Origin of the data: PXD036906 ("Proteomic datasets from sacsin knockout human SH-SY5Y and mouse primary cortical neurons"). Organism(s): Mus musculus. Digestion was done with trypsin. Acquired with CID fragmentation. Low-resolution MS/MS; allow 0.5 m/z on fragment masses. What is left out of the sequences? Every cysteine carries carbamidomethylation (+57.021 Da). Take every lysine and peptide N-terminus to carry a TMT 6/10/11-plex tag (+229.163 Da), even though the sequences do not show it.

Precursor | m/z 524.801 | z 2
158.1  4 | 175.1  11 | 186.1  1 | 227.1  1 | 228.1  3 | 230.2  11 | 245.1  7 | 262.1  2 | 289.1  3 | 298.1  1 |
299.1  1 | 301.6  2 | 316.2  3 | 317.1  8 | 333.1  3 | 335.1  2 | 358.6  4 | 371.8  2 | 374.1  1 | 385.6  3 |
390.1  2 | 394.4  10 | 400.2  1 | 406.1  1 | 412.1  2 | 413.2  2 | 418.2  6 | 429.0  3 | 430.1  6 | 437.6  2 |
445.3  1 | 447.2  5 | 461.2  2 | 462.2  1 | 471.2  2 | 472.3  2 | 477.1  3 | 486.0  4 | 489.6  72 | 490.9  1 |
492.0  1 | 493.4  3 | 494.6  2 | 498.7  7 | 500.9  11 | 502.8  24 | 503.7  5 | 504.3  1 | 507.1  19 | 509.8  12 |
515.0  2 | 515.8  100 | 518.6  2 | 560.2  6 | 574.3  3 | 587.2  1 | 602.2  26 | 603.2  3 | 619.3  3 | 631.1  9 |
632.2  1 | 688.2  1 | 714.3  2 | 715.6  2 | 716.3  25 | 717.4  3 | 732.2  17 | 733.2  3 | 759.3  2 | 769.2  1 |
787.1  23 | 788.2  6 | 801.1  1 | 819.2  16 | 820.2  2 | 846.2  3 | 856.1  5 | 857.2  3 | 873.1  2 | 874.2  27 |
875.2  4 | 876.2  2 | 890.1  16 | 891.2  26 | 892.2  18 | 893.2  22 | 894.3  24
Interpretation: STAINASR
P(correct): 99%
Could also be: -
PTMs: only the fixed ones
Formula: C40[13C]4H78N13[15N]O15
Matched intensity: 43%
Bond coverage: 7 of 7
Protein match: Ral GTPase-activating protein subunit alpha-1 (Ralgapa1, Q6GYP7)
Species: Mus musculus
Observed mass: 1047.587 Da
Order not shown by the fragments: none
Explained peaks:
| m/z | ion |
|---|---|
| 175.1 | y1 |
| 289.1 | a1 |
| 317.1 | b1 |
| 333.1 | y3 |
| 418.2 | b2 |
| 429.0 | y4-H2O |
| 430.1 | y4-NH3 |
| 515.8 | parent-H2O++ |
| 560.2 | y5 |
| 602.2 | b4 |
| 603.2 | b4 iso1 |
| 631.1 | y6 |
| 632.2 | y6 iso1 |
| 714.3 | y7-H2O |
| 716.3 | b5 |
| 717.4 | b5 iso1 |
| 732.2 | y7 |
| 733.2 | y7 iso1 |
| 759.3 | a6 |
| 787.1 | b6 |
| 788.2 | b6 iso1 |
| 874.2 | b7 |
| 875.2 | b7 iso1 |